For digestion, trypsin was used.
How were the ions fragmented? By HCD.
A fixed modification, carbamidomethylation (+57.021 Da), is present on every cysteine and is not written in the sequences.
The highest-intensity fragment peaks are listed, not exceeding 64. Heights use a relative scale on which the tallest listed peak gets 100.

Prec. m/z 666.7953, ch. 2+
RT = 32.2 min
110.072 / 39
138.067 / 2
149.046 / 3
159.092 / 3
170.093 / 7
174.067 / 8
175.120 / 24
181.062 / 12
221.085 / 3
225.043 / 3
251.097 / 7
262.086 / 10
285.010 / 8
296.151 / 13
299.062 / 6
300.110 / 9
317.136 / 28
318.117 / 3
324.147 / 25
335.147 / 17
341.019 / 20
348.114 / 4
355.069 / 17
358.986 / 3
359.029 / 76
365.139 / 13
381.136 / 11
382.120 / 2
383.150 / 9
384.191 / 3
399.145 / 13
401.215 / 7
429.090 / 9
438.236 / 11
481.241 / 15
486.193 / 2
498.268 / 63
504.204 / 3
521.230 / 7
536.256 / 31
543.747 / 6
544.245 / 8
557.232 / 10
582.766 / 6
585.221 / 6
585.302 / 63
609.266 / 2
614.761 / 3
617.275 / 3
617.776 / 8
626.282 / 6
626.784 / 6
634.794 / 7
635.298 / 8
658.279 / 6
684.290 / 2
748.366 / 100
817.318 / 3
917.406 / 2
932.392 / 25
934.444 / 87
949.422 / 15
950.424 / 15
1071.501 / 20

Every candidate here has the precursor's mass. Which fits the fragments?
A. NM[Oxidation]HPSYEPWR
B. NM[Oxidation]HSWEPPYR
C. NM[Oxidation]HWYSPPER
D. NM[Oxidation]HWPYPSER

NM[Oxidation]HWYSPPER, listed as C.

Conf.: confident
Ions assigned:
748.366,y6
934.444,y7
498.268,y4
585.302,y5
110.072,immonium H
536.256,y8 2+
324.147,internal HW
175.120,y1
1071.501,y8
335.147,b3-CH4SO
481.241,y4-NH3
296.151,internal HW-CO
399.145,b3
381.136,b3-H2O
557.232,a4
262.086,b2
635.298,parent-CH4SO 2+ isotope
401.215,y3
634.794,parent-CH4SO 2+
521.230,b4-CH4SO
585.221,b4
658.279,parent-NH3 2+
817.318,b6-H2O
384.191,y3-NH3
159.092,immonium W
382.120,b3-NH3
684.290,b5-CH4SO